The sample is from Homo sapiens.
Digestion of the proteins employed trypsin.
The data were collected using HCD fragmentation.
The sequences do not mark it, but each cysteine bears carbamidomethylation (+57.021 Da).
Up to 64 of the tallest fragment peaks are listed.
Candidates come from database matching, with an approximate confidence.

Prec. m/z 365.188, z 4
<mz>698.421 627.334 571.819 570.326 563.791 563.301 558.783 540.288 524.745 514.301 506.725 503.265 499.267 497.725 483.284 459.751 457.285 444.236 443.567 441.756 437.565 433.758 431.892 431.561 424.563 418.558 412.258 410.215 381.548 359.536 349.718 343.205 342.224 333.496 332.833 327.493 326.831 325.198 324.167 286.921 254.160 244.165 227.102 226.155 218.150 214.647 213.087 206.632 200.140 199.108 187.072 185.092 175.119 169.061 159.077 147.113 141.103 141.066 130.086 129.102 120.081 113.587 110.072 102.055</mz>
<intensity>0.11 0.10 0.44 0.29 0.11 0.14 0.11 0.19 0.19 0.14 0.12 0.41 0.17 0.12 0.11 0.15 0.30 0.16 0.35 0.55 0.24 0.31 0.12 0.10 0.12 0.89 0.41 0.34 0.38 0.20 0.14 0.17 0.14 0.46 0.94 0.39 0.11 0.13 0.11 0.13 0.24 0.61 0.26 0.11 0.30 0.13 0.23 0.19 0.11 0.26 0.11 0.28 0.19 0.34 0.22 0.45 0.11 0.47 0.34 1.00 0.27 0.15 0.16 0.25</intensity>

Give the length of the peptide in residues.
Number of residues: 13.

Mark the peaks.
147.113,y1 +K
218.150,y2 +A
214.647,y4(2+) +PI
698.421,y6 +RN
349.718,y6(2+)
457.285,y8(2+) +SK
514.301,y9(2+) +N
343.205,y9(3+)
571.819,y10(2+) +D
381.548,y10(3+)
424.563,y11(3+) +E
443.567,y12(3+) +G
187.072,b2 +EG
129.102,y1-H2O
130.086,y1-NH3
200.140,y2-H2O
563.301,y10-NH3(2+)
627.334,y11-H2O(2+)
169.061,b2-H2O
506.725,b9-H2O(2+)
102.055,a1
159.077,a2

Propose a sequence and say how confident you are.
- EGEDNSKRNPIAK [0.99]

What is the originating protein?
Desmoglein-4 (DSG4, Q86SJ6), residues 60 to 72 (not unique: other genes encoding it, 2).